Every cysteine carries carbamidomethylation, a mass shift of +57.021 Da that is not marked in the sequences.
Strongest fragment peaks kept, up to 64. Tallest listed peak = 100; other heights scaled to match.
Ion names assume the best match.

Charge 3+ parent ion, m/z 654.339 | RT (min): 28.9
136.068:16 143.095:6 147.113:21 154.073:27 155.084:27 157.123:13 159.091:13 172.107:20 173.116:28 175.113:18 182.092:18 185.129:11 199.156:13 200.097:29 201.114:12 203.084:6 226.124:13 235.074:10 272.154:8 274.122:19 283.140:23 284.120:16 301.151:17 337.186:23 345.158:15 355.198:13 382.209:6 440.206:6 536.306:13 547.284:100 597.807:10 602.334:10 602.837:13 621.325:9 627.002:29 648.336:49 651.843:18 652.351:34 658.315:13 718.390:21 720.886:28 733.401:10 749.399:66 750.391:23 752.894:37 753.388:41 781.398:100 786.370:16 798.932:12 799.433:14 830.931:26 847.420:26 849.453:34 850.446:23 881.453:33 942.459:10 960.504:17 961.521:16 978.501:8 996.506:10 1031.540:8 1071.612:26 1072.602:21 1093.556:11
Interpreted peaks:
172.107	a2+
182.092	b2-H2O+
283.140	b3-H2O+
284.120	b3-NH3+
301.151	b3+
355.198	int TVGP
382.209	b4-H2O+
440.206	b5-NH3+
547.284	y9++
597.807	y10++
648.336	precursor-H2O+++
720.886	y13-CH4SO++
749.399	b8-H2O+
750.391	b8-NH3+
752.894	y13++
781.398	y14++
798.932	y15-CH4SO++
799.433	y15-CH4SO++ M+1
830.931	y15++
849.453	y16-CH4SO++
850.446	b9-H2O+
881.453	y16++
1093.556	y9+
Proposed sequence: QATVGPVNTSRPGIFNM[Oxidation]R (prob. 0.85)
Modified residues: oxidation on M17; Matched intensity: 50%; Cleavages seen: 6 of 17; Order not shown by the fragments: Q1-A2, P6-N8, S10-R18

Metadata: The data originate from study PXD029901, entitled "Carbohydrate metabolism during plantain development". organism=Musa AAB Group. Fruit pulp proteomes of two plantain banana cultivars were followed from bunch emergence to maturity to study starch and sugar synthesis and breakdown. Five plants per cultivar were sampled repeatedly, one fruit per plant, at successive weeks after bunch emergence (6 to 12 weeks analysed by proteomics), combined with metabolite quantification and flux modelling. Lyophilized fruit pulp; phenol extraction with ammonium acetate precipitation; 20 µg protein trypsin digested, C18 spin column cleanup; Ultimate 3000 UPLC with Q Exactive Orbitrap; label-free quantification in Progenesis with Mascot search. Sample conditions: material: fruit pulp; extract: phenol extraction, ammonium acetate precipitation, tryptic digest. The protease used was trypsin. These spectra were measured on Q Exactive.